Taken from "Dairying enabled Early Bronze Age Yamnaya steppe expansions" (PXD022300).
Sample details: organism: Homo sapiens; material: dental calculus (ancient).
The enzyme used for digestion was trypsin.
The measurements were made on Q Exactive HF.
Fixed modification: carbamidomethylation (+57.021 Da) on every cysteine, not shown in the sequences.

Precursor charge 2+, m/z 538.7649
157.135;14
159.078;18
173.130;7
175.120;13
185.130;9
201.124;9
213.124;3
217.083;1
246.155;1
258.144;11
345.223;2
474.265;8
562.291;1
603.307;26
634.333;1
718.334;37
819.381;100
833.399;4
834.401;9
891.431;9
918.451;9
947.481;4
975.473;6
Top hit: TGVTDEEVAR
Confidence: 0.99
Theoretical neutral mass: 1075.5146 Da
Error: +0.6 ppm
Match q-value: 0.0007
Interpreted peaks:
157.135;14 "unknown"
159.078;18 "b2"
173.130;7 "internal VT-CO"
175.120;13 "y1"
185.130;9 "unknown"
201.124;9 "internal VT"
213.124;3 "unknown"
217.083;1 "internal TD"
246.155;1 "y2"
258.144;11 "b3"
345.223;2 "y3"
474.265;8 "y4"
562.291;1 "unknown"
603.307;26 "y5"
634.333;1 "unknown"
718.334;37 "y6"
819.381;100 "y7"
833.399;4 "unknown"
834.401;9 "unknown"
891.431;9 "unknown"
918.451;9 "y8"
947.481;4 "unknown"
975.473;6 "y9"